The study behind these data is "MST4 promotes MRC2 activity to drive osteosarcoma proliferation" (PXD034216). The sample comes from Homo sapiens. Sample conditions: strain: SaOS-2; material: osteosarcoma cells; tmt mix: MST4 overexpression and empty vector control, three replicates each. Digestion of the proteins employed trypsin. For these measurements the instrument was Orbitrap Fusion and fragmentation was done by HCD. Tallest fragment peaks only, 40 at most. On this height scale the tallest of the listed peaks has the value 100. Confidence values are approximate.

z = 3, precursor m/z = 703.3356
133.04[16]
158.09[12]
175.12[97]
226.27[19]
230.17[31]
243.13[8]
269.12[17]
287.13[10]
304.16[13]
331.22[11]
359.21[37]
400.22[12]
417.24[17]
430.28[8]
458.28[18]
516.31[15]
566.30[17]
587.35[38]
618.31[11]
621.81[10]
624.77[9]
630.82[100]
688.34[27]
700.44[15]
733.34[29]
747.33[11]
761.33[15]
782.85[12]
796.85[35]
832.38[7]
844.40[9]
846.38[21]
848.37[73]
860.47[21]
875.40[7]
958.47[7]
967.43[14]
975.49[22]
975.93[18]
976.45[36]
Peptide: [+229.1629]-EVC[+57.0215]DDERDC[+57.0215]IAVLER 0.99
Calculated monoisotopic mass: 2106.9877 Da
Mass error: -1.3 ppm
Matched intensity: 84%
Residues whose order the peaks leave open: none
Peak annotations:
133.04[16] <immonium C(cam)>
158.09[12] <y1-NH3>
175.12[97] <y1>
226.27[19] <unknown>
230.17[31] <cleaved tag>
243.13[8] <internal-LE>
269.12[17] <unknown>
287.13[10] <y2-NH3>
304.16[13] <y2>
331.22[11] <a1>
359.21[37] <b1>
400.22[12] <y3-NH3>
417.24[17] <y3>
430.28[8] <a2>
458.28[18] <b2>
516.31[15] <y4>
566.30[17] <y9++>
587.35[38] <y5>
618.31[11] <b3>
621.81[10] <y10-H2O++>
624.77[9] <b8++>
630.82[100] <y10++>
688.34[27] <y11++>
700.44[15] <y6>
733.34[29] <b4>
747.33[11] <unknown>
761.33[15] <b10++>
782.85[12] <unknown>
796.85[35] <b11++>
832.38[7] <unknown>
844.40[9] <unknown>
846.38[21] <b12++>
848.37[73] <b5>
860.47[21] <y7>
875.40[7] <y14++>
958.47[7] <y8-NH3>
967.43[14] <unknown>
975.49[22] <y8>
975.93[18] <unknown>
976.45[36] <unknown>